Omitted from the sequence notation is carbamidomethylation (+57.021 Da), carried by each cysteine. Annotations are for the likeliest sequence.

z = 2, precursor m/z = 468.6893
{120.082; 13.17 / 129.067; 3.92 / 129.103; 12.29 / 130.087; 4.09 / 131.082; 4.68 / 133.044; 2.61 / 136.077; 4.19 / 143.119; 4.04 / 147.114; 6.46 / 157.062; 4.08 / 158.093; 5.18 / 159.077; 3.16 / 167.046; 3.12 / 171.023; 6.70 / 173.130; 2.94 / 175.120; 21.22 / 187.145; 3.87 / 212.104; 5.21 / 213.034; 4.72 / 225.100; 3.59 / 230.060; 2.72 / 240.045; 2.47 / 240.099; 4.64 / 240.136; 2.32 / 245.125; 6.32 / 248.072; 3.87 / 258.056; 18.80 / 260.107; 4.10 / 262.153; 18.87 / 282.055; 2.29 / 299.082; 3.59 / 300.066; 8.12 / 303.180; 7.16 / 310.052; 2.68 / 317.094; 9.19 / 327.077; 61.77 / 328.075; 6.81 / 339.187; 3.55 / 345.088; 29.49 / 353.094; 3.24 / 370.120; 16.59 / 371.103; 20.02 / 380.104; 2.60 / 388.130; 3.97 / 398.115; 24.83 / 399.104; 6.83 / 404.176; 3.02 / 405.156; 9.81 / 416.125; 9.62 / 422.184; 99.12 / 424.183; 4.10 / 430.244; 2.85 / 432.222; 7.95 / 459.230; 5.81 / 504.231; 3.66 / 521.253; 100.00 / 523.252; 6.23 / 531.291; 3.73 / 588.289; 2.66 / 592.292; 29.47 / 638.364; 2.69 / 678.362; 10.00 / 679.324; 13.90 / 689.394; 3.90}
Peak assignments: [(175.120, "y1 +R"), (262.153, "y2 +S"), (422.184, "y3 +C"), (521.253, "y4 +V"), (592.292, "y5 +A"), (679.324, "y6 +S"), (258.056, "b2 +CN(-nh3)"), (345.088, "b3 +S"), (416.125, "b4 +A"), (158.093, "y1-NH3"), (245.125, "y2-NH3"), (404.176, "y3-H2O"), (405.156, "y3-NH3"), (504.231, "y4-NH3"), (240.045, "b2-H2O"), (327.077, "b3-H2O"), (398.115, "b4-H2O"), (133.044, "a1"), (230.060, "a2"), (317.094, "a3"), (388.130, "a4"), (131.082, "int SA-CO"), (159.077, "int SA"), (248.072, "int CS"), (260.107, "int VC")]
Likeliest peptide: CN(-nh3)SAVCSR - 0.90
Chemical formula: C34H57N13O14S2; Calculated monoisotopic mass: 935.3589 Da; Error: +5.5 ppm; Explained intensity: 69%; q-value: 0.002; Precursor neutral mass: 935.364 Da; Stretches of unproven order: C1-N2

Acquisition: Source organism: Arabidopsis thaliana. Recorded for this sample: strain: Col-0; genotype: wild type; material: seedlings (cotyledons); treatment: lincomycin; time: 6 days after sowing; extract: soluble protein fraction. Protein cleavage by trypsin. Acquired on Q Exactive.